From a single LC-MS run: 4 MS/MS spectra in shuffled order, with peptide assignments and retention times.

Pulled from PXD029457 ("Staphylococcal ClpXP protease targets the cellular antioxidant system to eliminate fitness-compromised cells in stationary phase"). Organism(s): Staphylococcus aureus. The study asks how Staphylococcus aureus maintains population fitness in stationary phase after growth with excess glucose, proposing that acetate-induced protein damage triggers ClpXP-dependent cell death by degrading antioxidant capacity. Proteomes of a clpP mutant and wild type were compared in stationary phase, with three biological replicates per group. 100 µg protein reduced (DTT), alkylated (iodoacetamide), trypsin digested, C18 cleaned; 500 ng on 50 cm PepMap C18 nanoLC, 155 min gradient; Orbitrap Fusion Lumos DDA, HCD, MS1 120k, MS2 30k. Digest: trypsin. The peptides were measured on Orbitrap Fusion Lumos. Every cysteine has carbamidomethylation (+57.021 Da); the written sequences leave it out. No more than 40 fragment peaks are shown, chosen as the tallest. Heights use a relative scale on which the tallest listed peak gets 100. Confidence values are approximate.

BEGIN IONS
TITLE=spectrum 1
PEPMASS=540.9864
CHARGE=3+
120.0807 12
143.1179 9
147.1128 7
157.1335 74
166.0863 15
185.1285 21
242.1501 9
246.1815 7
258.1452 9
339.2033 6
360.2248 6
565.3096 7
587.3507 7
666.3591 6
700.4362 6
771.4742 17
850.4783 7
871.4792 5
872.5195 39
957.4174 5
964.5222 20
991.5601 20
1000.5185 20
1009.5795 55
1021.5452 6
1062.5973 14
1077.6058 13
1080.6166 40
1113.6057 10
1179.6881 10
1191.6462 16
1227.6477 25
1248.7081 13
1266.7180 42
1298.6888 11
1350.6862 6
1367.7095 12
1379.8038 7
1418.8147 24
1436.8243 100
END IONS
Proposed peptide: AIGISVAHTALNLNVK 99%
Assignments:
147.1128  y1
246.1815  y2
360.2248  y3
587.3507  y5
700.4362  y6
771.4742  y7
872.5195  y8
1009.5795  y9
1080.6166  y10
1179.6881  y11
1266.7180  y12
1379.8038  y13
1436.8243  y14
185.1285  b2
242.1501  b3
850.4783  b9
991.5601  y9-H2O
1062.5973  y10-H2O
1248.7081  y12-H2O
1418.8147  y14-H2O
157.1335  a2
258.1452  internal GIS
Elution time: 59.2 minutes

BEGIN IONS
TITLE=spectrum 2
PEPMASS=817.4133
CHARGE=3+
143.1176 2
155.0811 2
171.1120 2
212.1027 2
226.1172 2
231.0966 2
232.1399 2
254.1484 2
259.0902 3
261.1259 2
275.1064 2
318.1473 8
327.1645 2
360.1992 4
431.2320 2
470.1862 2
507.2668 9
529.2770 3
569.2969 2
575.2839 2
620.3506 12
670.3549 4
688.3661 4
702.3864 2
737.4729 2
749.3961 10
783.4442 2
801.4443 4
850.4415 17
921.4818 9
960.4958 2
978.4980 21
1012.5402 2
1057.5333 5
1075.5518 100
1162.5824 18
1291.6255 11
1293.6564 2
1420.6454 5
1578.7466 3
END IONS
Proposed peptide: AVM(+15.99)LGSLLAGTEESPGATEIFQGR 99%
Assignments:
232.1399  y2
360.1992  y3
507.2668  y4
620.3506  y5
749.3961  y6
850.4415  y7
921.4818  y8
978.4980  y9
1075.5518  y10
1162.5824  y11
1291.6255  y12
1578.7466  y15
171.1120  b2
318.1473  b3
431.2320  b4
575.2839  b6
688.3661  b7
801.4443  b8
960.4958  y9-H2O
1057.5333  y10-H2O
529.2770  y10-H2O^2
254.1484  b3-CH4SO
670.3549  b7-H2O
783.4442  b8-H2O
1012.5402  b11-H2O
143.1176  a2
155.0811  internal PG
226.1172  internal PGA
231.0966  internal TE
259.0902  internal EE
261.1259  internal M(+15.99)L
327.1645  internal PGAT
Elution time: 117.6 minutes

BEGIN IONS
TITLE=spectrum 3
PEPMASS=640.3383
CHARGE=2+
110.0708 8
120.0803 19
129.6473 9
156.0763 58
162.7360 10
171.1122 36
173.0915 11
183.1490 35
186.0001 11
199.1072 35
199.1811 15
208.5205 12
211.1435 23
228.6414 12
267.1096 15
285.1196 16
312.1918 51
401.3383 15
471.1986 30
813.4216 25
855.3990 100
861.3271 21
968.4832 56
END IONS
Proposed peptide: TPILGLDVWEH 99%
Assignments:
156.0763  y1
285.1196  y2
471.1986  y3
855.3990  y7
968.4832  y8
199.1072  b2
312.1918  b3
267.1096  y2-H2O
171.1122  a2
183.1490  internal PI-CO
211.1435  internal PI
110.0708  immonium H
Elution time: 112.8 minutes

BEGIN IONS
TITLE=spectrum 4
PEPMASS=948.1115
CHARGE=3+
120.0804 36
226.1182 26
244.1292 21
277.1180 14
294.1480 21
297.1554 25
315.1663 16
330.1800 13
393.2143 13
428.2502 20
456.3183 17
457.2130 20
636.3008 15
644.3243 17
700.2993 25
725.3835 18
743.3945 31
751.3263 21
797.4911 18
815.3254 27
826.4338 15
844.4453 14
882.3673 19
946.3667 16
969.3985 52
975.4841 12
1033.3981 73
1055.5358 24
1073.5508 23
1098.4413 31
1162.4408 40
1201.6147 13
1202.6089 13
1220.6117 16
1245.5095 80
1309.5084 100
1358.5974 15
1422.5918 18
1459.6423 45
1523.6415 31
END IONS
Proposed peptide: AATALTDVTTQFVTIFESMDNEYM(+15.99)K 99%
Assignments:
294.1480  y2
457.2130  y3
700.2993  y5
815.3254  y6
946.3667  y7
1033.3981  y8
1162.4408  y9
1309.5084  y10
1422.5918  y11
1523.6415  y12
244.1292  b3
315.1663  b4
428.2502  b5
644.3243  b7
743.3945  b8
844.4453  b9
1073.5508  b11
1220.6117  b12
393.2143  y3-CH4SO
636.3008  y5-CH4SO
751.3263  y6-CH4SO
882.3673  y7-CH4SO
969.3985  y8-CH4SO
1098.4413  y9-CH4SO
1245.5095  y10-CH4SO
1358.5974  y11-CH4SO
1459.6423  y12-CH4SO
226.1182  b3-H2O
297.1554  b4-H2O
725.3835  b8-H2O
826.4338  b9-H2O
1055.5358  b11-H2O
1202.6089  b12-H2O
277.1180  internal FE
120.0804  immonium F
Elution time: 136.7 minutes